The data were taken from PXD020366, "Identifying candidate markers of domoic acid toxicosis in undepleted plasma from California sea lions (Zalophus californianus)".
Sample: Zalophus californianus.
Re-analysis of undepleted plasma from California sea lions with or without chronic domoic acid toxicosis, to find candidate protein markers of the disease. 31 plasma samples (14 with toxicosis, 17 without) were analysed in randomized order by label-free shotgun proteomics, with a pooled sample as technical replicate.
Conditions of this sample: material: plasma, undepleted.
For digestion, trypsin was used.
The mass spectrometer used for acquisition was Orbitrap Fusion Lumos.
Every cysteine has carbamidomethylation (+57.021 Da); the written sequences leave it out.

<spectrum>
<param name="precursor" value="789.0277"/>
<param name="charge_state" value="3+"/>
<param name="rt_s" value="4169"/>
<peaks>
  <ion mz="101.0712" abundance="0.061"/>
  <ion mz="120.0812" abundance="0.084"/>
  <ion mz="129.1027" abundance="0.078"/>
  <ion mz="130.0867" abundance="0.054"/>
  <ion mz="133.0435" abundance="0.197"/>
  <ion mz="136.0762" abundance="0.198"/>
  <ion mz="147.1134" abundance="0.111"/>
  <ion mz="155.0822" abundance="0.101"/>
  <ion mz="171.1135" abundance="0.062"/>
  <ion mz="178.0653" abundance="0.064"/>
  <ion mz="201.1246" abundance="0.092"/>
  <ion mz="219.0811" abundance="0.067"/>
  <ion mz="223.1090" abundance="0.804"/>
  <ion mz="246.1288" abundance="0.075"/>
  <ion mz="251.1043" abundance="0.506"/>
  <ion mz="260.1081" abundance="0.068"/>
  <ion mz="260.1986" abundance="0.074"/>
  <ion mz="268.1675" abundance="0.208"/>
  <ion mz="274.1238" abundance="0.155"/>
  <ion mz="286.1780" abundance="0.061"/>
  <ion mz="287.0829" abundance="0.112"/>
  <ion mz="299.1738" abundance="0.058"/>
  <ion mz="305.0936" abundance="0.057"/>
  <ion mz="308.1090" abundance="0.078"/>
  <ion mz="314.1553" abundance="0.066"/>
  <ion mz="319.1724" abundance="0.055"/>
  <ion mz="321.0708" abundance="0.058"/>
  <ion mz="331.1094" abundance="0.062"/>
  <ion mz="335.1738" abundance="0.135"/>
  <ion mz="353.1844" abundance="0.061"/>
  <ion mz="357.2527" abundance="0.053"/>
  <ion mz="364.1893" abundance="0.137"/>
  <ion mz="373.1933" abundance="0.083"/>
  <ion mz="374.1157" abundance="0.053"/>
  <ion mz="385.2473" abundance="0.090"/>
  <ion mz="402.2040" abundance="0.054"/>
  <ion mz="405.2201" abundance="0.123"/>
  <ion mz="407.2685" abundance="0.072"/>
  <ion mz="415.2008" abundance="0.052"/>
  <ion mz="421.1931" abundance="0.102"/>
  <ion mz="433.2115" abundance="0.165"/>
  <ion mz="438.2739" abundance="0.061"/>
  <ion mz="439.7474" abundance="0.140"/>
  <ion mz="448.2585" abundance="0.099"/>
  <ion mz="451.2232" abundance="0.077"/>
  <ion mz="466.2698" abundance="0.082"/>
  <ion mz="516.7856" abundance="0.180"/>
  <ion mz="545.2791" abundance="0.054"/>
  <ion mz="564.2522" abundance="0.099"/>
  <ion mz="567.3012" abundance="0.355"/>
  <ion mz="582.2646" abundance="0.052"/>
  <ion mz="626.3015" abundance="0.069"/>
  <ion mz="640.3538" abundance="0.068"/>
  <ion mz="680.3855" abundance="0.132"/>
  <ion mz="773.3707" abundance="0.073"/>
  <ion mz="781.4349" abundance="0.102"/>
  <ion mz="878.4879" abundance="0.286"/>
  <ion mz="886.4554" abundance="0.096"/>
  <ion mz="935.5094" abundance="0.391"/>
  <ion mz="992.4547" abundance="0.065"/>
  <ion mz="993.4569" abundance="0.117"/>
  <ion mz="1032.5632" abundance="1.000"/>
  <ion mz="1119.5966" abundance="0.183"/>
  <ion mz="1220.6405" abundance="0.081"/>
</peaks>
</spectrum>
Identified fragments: y(9) = 1032.5632, a(2) = 223.1090, b(2) = 251.1043, y(8) = 935.5094, y(4) = 567.3012, y(7) = 878.4879, Imm-Y = 136.0762, Imm-C(cam) = 133.0435, y(10) = 1119.5966, y(9)++ = 516.7856, b(4)-H2O = 433.2115, internal IC = 274.1238, y(7)++ = 439.7474, b(3) = 364.1893, y(5) = 680.3855, internal GSC-H2O = 287.0829, y(1) = 147.1134, internal ICF = 421.1931, y(6) = 781.4349, internal PG = 155.0822, b(5)-H2O = 564.2522, internal LS = 201.1246, Imm-F = 120.0812, internal PGPTI = 466.2698, y(11) = 1220.6405, internal CF = 308.1090, y(1)-H2O = 129.1027, b(4) = 451.2232, internal IC-CO = 246.1288, y(2) = 260.1986, y(3) = 407.2685, internal PGPTIC = 626.3015, internal SM = 219.0811, y(18)-H2O++ = 992.4547, internal PGPT = 353.1844, internal CC = 321.0708, internal GSC = 305.0936, y(1)-NH3 = 130.0867, b(5) = 582.2646
Possible peptides:
- SYLSMVGSCCTSPGPTICFLK, 0.99
PTMs: only the fixed ones; Mass error: -0.4 ppm; Share of listed intensity explained: 77%; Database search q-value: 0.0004; Protein match: Vitamin D-binding protein (GC, A0A6J2DNB7); Protein positions: 195-215; Observed mass: 2364.061 Da; Residues whose order the peaks leave open: S1-Y2, V6-C10